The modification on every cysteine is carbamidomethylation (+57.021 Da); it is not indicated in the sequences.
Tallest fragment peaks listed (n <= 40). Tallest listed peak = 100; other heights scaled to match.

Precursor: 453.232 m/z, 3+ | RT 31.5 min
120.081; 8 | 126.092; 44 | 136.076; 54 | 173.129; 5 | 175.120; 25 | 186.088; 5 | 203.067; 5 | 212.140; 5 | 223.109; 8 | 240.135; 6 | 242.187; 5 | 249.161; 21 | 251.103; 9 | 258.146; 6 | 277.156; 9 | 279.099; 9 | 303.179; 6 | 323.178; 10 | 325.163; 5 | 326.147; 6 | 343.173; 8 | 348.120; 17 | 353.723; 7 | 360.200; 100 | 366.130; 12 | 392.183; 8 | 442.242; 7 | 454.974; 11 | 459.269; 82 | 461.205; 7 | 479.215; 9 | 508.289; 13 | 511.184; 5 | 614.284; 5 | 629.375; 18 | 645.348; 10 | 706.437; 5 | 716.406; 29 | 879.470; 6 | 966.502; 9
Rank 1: IYDSYSK(+42.01)VGQR
Est. probability: 0.99
Modifications: acetylation on K7 | Matched intensity: 84% | Backbone bonds with an ion: 9 of 10 | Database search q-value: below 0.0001 | Protein match: Asparagine--tRNA ligase, cytoplasmic (DED81, P38707) | Organism: Saccharomyces cerevisiae | Order taken from the database: I1-Y2
Fragment ions: 126.092 -> K(ac)-NH3 immonium, 136.076 -> Y immonium, 175.120 -> y1, 186.088 -> int(GQ), 203.067 -> int(DS), 223.109 -> int(SY-CO), 240.135 -> int(SK(+42.01)-H2O), 249.161 -> a2, 251.103 -> int(SY), 258.146 -> int(SK(+42.01)), 277.156 -> b2, 279.099 -> int(YD), 303.179 -> y2, 343.173 -> y3-NH3, 348.120 -> int(YDS-H2O), 360.200 -> y3, 366.130 -> int(YDS), 392.183 -> b3, 442.242 -> y4-NH3, 459.269 -> y4, 461.205 -> b4-H2O, 479.215 -> b4, 614.284 -> y10-NH3(2+), 629.375 -> y5, 716.406 -> y6, 879.470 -> y7, 966.502 -> y8

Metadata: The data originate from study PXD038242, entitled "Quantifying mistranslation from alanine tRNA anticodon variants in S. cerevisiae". Sample origin: Saccharomyces cerevisiae. Sample conditions: material: cells; medium: medium lacking leucine and uracil. Proteins were cut into peptides with trypsin. Data were collected with HCD fragmentation on Orbitrap Eclipse.